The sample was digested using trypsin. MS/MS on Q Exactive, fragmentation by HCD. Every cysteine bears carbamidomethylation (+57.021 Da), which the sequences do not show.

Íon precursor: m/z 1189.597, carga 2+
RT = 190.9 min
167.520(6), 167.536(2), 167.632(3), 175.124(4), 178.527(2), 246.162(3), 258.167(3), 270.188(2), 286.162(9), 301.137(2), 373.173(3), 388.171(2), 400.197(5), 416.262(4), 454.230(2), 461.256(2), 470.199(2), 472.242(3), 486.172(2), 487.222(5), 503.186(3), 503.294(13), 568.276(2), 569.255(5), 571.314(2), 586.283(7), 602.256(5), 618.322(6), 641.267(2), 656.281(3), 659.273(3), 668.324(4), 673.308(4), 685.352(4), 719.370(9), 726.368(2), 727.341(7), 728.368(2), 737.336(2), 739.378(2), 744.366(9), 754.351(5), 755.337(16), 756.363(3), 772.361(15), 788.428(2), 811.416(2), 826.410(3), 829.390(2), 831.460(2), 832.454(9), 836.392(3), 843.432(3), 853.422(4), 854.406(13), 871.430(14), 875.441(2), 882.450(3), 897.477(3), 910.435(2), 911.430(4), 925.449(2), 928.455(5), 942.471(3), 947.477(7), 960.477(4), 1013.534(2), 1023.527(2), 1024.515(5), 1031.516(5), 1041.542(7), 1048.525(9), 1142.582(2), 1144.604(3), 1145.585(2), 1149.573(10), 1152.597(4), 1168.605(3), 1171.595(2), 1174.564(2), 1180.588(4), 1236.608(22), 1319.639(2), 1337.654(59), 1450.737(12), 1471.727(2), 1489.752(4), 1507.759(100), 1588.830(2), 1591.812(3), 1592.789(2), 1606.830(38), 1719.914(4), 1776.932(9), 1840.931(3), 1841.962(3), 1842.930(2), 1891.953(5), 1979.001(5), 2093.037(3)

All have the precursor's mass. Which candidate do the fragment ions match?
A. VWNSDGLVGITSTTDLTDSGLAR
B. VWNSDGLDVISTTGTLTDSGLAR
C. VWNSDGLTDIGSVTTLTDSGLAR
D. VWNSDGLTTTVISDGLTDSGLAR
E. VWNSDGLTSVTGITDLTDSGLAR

A, VWNSDGLVGITSTTDLTDSGLAR.

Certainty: very high
Explained peaks: 416.262 is y4 | 503.294 is y5 | 618.322 is y6 | 719.370 is y7 | 832.454 is y8 | 947.477 is y9 | 1048.525 is y10 | 1149.573 is y11 | 1236.608 is y12 | 1337.654 is y13 | 1450.737 is y14 | 1507.759 is y15 | 1606.830 is y16 | 1719.914 is y17 | 1776.932 is y18 | 1891.953 is y19 | 1979.001 is y20 | 2093.037 is y21 | 400.197 is b3 | 602.256 is b5 | 659.273 is b6 | 772.361 is b7 | 871.430 is b8 | 928.455 is b9 | 1041.542 is b10 | 1142.582 is b11 | 1319.639 is y13-H2O | 1489.752 is y15-H2O | 1588.830 is y16-H2O | 470.199 is b4-NH3 | 641.267 is b6-H2O | 754.351 is b7-H2O | 755.337 is b7-NH3 | 853.422 is b8-H2O | 854.406 is b8-NH3 | 910.435 is b9-H2O | 911.430 is b9-NH3 | 1023.527 is b10-H2O | 1024.515 is b10-NH3 | 744.366 is a7 | 843.432 is a8 | 1013.534 is a10 | 1180.588 is precursor-H2O++ | 373.173 is internal-SDGL | 503.186 is internal-WNSD